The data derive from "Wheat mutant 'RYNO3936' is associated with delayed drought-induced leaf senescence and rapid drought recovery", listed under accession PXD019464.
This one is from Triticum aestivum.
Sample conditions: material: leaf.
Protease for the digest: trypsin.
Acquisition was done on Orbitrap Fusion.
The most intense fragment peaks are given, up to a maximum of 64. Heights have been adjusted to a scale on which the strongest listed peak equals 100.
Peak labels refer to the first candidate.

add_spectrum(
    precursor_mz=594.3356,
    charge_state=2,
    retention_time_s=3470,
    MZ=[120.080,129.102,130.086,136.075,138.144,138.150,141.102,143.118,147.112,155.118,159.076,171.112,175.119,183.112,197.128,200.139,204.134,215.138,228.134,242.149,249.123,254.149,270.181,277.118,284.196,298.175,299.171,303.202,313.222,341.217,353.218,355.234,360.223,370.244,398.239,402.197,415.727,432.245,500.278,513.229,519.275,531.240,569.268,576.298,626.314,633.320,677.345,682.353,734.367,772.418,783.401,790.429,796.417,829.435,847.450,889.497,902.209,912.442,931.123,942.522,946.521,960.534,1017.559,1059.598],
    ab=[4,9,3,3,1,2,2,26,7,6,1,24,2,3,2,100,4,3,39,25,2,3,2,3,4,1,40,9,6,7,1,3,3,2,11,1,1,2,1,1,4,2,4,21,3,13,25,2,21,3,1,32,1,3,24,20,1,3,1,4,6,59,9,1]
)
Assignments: 200.139 [a2]; 960.534 [y10]; 299.171 [b3]; 228.134 [b2]; 790.429 [y8]; 143.118 [internal-VA-CO]; 677.345 [y7]; 171.112 [internal-VA]; 576.298 [y6]; 889.497 [y9]; 398.239 [b4]; 303.202 [y3]; 129.102 [y1-H2O]; 147.112 [y1]; 519.275 [y5]; 284.196 [internal-AVL]; 942.522 [y10-H2O]; 130.086 [y1-NH3]; 215.138 [internal-LT]; 772.418 [y8-H2O]; 432.245 [y4]; 197.128 [internal-LT-H2O]; 270.181 [internal-VAV]; 370.244 [a4]; 159.076 [internal-TG]; 1059.598 [y11]
Top hit: (cam)-AVAVLTGSEGVK
Match probability: 85%
Other possibilities: something else 15%
Mods: carbamidomethylation on the N-terminus; Chemical formula: C51H90N14O18; Precursor mass error: +0.8 ppm; Backbone bonds with an ion: 10 of 11; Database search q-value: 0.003